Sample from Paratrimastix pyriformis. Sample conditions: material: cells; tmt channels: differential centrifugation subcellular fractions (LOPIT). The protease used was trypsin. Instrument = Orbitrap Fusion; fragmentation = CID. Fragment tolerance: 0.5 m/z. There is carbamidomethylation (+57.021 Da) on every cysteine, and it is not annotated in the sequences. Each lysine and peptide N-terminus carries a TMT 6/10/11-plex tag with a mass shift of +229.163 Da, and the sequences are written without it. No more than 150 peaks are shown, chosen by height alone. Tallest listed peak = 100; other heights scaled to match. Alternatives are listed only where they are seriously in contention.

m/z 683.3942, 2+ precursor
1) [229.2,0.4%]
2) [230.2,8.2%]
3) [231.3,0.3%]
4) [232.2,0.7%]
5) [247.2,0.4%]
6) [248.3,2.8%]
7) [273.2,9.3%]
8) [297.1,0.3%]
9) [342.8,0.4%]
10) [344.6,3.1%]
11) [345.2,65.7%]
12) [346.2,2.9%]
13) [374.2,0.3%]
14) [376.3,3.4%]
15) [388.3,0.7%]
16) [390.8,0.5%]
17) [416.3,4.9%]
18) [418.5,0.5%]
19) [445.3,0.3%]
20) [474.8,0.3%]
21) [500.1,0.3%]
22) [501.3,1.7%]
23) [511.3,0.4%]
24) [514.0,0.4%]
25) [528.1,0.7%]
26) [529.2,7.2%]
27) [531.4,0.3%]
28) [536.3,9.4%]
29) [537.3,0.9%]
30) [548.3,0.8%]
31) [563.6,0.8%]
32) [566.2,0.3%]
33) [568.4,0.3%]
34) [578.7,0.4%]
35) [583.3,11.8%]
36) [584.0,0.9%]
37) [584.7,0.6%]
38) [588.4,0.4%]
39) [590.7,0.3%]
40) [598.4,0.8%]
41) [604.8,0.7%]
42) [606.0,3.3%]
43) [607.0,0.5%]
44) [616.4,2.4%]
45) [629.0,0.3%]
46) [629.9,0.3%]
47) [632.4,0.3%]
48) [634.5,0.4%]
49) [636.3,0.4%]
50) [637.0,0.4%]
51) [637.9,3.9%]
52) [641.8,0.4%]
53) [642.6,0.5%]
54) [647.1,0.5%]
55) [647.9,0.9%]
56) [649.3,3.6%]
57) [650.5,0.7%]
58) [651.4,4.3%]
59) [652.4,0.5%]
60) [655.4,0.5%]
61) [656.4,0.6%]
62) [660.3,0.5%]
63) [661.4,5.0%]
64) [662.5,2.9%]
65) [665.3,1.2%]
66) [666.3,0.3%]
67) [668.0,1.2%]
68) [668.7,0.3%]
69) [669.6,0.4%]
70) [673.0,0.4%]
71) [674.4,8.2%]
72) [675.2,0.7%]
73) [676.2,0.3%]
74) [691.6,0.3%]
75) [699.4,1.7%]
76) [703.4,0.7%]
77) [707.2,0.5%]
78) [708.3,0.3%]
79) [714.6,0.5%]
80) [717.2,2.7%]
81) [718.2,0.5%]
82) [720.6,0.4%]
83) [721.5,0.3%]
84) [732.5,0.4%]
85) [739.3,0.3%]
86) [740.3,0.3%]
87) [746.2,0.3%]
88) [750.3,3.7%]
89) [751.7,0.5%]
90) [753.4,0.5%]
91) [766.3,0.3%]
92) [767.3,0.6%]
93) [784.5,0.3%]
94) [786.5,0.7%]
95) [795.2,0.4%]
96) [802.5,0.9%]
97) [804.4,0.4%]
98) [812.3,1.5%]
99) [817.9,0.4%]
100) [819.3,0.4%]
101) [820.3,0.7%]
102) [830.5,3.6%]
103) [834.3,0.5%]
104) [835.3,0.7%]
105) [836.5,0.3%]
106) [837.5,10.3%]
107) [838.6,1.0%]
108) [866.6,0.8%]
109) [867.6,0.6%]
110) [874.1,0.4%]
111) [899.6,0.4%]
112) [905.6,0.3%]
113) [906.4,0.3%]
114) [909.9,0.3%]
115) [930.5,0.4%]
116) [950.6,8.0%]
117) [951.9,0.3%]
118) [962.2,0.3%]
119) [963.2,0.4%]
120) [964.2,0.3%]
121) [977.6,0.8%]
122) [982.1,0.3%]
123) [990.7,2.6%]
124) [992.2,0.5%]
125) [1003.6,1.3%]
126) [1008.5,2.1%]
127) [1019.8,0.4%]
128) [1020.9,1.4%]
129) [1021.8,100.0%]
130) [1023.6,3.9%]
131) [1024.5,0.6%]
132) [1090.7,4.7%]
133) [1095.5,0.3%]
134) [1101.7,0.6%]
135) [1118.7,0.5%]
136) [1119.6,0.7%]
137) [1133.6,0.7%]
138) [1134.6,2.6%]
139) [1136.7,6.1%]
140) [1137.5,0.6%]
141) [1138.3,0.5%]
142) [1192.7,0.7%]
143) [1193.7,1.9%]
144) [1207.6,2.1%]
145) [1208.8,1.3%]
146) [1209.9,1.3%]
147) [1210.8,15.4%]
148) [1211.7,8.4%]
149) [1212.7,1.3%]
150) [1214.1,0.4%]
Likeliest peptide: N[+0.9840]AISTICK
Posterior probability: 99%
Calculated monoisotopic mass: 1364.7739 Da | Error: -0.1 ppm | Bonds covered: 7 of 7 | Protein match: Ubiquitinconjugating enzyme subfamily protein (PAPYR_6789, A0ABQ8UK41) | Residues: 285-292 | Order not shown by the fragments: none
Fragment matches: 1021.8 (y7); 345.2 (b1); 837.5 (y5); 536.3 (y2); 674.4 (precursor-H2O 2+); 950.6 (y6); 529.2 (b3); 416.3 (b2); 750.3 (y4); 830.5 (b6); 649.3 (y3); 376.3 (y1); 990.7 (b7); 616.4 (b4); 838.6 (y5 isotope); 537.3 (y2 isotope)